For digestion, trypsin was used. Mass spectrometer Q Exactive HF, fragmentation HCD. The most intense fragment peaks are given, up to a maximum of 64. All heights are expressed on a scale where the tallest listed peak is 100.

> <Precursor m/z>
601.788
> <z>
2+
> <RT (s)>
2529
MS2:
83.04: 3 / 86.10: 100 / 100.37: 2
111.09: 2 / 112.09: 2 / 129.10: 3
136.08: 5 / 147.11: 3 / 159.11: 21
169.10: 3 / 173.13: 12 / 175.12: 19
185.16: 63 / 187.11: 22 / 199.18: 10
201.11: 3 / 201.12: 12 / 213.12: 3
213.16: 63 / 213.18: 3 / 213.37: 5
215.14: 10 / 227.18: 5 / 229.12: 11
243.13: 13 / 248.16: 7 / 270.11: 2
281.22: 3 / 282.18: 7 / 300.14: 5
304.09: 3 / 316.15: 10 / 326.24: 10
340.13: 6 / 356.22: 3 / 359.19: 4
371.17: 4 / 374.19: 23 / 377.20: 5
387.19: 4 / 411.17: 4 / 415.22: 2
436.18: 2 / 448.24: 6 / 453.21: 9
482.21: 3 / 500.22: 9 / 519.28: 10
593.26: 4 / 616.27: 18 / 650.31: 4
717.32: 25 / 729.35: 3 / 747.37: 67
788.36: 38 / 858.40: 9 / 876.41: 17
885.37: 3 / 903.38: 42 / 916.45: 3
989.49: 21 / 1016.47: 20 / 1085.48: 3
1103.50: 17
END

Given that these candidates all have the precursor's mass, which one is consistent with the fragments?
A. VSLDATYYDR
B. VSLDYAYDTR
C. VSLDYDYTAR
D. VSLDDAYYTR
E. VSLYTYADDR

Answer: A
The b and y ion matches total 10 for A, 7 for B, 7 for C, 7 for D and 5 for E.

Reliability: 99%
Annotation:
86.10: immonium L/I
112.09: immonium R-NH3
136.08: immonium Y
159.11: a2
169.10: b2-H2O
173.13: internal-SL-CO
175.12: y1
187.11: b2
201.12: internal-SL
229.12: internal-LD
282.18: b3-H2O
316.15: internal-SLD
387.19: internal-SLDA
415.22: b4
436.18: y3-NH3
453.21: y3
500.22: y8-NH3 2+
616.27: y4
717.32: y5
788.36: y6
885.37: y7-H2O
903.38: y7
1016.47: y8
1085.48: y9-H2O
1103.50: y9
Another precursor seems to contribute: VLIEPMAAETK, 2+, precursor 601.32. Ions: y1 147.11, b2 213.16, y2 248.16, b3 326.24, y3 377.20, y4 448.24, y5 519.28, y6 650.31, y7 747.37, y8 876.41, y9 989.49